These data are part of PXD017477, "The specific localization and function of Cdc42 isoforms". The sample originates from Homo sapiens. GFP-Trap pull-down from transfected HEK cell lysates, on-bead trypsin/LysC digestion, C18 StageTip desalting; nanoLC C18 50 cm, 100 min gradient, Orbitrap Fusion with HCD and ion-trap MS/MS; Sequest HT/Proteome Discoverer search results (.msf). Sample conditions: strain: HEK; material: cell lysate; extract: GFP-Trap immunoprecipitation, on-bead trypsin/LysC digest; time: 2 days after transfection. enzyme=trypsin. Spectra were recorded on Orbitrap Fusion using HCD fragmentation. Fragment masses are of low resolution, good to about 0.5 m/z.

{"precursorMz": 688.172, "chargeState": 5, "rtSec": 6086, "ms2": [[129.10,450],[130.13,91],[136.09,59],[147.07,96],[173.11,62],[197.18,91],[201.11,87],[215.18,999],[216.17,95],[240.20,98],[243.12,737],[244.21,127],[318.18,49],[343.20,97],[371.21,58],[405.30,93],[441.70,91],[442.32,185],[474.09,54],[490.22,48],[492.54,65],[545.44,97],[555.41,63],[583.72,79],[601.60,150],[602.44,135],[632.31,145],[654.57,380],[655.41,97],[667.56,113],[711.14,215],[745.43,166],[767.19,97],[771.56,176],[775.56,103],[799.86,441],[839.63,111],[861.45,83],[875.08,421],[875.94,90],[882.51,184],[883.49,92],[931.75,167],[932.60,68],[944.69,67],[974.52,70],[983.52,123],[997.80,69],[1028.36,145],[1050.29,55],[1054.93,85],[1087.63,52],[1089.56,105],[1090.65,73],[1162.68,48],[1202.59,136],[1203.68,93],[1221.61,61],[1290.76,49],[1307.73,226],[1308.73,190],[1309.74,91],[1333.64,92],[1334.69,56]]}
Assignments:
147.07 y1 +K
318.18 y3 +GN
405.30 y4 +S
632.31 y6 +NL
745.43 y7 +L
882.51 y8 +H
441.70 y8^2
983.52 y9 +T
492.54 y9^2
1307.73 y12 +PNL
654.57 y12^2
839.63 y15^2 +EKL
875.08 y16^2 +A
583.72 y16^3
931.75 y17^2 +L
1054.93 y19^2 +DM
243.12 b2 +LE
129.10 y1-H2O
1290.76 y12-NH3
215.18 a2
711.14 y13^2 or b19^3
883.49 y8 13C
1308.73 y12 13C
Assignment: LELSENRIFGGLDMLAEKLPNLTHLNLSGNK 99%
PTMs: none
Formula: C151H250N42O47S
Monoisotopic mass: 3435.8184 Da
Matched intensity: 56%
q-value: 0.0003
Source protein: Acidic leucine-rich nuclear phosphoprotein 32 family member B (ANP32B, Q92688)
Species: Homo sapiens
Order not shown by the fragments: L1-E2, L3-L12, D13-M14, E17-L19, P20-L22, N26-L27, G29-N30